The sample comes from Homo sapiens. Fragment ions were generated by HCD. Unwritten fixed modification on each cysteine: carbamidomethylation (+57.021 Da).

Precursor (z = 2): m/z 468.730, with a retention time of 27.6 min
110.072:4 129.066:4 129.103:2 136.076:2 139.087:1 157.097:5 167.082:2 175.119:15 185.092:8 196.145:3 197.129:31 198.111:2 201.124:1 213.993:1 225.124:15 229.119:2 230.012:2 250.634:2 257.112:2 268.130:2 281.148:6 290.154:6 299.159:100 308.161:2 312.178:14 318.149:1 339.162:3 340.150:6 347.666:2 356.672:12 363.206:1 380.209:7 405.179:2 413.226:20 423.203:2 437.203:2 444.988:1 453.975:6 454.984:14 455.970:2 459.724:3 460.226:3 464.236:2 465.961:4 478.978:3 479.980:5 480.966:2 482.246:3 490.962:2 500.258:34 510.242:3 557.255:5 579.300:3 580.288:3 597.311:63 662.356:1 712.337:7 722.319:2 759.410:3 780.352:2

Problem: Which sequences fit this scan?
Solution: (-17.03)-QIDPSTHR [0.99]

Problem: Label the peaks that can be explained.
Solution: {"299.159": "y5 2+", "597.311": "y5", "500.258": "y4", "197.129": "a2", "413.226": "y3", "175.119": "y1", "225.124": "b2", "312.178": "y2", "356.672": "y6 2+", "185.092": "internal PS", "712.337": "y6", "290.154": "y5-H2O 2+", "340.150": "b3", "157.097": "internal PS-CO", "110.072": "immonium H", "482.246": "y4-H2O", "580.288": "y5-NH3", "579.300": "y5-H2O", "460.226": "precursor-H2O 2+ isotope", "459.724": "precursor-H2O 2+", "229.119": "internal ID", "437.203": "b4", "347.666": "y6-H2O 2+", "167.082": "internal PS-H2O", "250.634": "y4 2+", "201.124": "internal ID-CO"}

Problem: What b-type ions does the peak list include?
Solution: b2, b3 and b4.

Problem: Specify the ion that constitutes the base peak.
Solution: m/z 299.159: y5 2+, the last 5 residues (PSTHR), charge 2+.

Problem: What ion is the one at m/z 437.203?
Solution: mz=437.203; ion=b4; description=the first 4 residues (QIDP), charge 1+

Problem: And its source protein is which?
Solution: Protein canopy homolog 2 (CNPY2, Q9Y2B0), residues 95 to 102.